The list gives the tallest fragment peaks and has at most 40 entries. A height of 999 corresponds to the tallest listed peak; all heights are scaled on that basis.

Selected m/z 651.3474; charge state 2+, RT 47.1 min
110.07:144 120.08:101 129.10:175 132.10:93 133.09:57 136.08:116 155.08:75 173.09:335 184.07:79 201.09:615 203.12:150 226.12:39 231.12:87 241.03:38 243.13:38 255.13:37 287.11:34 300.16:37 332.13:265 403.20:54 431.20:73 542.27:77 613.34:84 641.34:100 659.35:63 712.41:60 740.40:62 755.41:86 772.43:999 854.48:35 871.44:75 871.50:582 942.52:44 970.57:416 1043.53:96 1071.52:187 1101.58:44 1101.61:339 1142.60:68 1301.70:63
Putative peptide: AEMVVPRSSNVL (prob. 0.99)
Formula: C55H96N16O18S
Calculated mass: 1300.6809 Da
Precursor mass error: -0.5 ppm
Explained intensity: 75%
Cleavages seen: 6 of 11
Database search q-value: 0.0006
Protein's organism: Homo sapiens
Observed mass: 1300.680 Da
Ions assigned:
ion	m/z
y1	132.10
a2	173.09
b2	201.09
internal MV-CO	203.12
internal MV	231.12
b3	332.13
a4	403.20
b4	431.20
internal PRSSN	542.27
internal PRSSNV	641.34
y7-NH3	755.41
y7	772.43
y8-NH3	854.48
y8	871.50
y9	970.57
a10	1043.53
b10	1071.52
y10	1101.61

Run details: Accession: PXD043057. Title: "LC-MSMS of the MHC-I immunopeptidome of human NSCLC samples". In terms of species, the sample is from Homo sapiens. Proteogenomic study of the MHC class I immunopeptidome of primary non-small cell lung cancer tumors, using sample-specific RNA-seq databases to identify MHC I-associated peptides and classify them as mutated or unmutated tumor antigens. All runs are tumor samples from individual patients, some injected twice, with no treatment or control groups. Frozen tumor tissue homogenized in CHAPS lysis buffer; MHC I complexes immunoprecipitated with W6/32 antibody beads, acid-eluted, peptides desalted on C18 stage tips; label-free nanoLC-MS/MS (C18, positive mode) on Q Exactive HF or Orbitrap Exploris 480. Conditions of this sample: material: lung tumor tissue; clinical group: non-small cell lung carcinoma; extract: MHC class I immunoprecipitation (W6/32), eluted peptides. The workflow contained no protease digestion step.